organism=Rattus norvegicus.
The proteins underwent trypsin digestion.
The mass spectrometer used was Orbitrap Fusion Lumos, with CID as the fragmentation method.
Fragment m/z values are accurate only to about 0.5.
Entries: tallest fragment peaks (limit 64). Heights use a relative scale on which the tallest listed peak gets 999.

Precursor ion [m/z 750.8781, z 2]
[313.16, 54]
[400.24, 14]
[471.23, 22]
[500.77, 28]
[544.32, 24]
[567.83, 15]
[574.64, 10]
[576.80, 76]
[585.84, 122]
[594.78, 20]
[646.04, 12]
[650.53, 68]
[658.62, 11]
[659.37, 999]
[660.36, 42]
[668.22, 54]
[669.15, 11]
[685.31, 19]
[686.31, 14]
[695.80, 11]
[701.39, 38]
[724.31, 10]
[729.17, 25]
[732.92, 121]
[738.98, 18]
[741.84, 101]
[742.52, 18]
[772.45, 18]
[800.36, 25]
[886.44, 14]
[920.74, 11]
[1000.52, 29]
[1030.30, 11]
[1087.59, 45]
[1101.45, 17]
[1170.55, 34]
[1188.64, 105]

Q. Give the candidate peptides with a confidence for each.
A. [+229.1629]-AVATEANNSTFF [99%]

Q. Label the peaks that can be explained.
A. y2 +FF (313.16), y6 (729.17), y7 +A (800.36), b3 +[+229.1629]-AVA (471.23), b5 +TE (701.39), b6 +A (772.45), b7 +N (886.44), b8 +N (1000.52), b9 +S (1087.59), b10 +T (1188.64), b10-H2O (1170.55), a4 (544.32), precursor-H2O 2+ (741.84)

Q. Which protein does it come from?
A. Vacuolar protein sorting-associated protein 4A (Vps4a, Q793F9), residues 179 to 190; the same sequence is also encoded elsewhere (other genes: 1).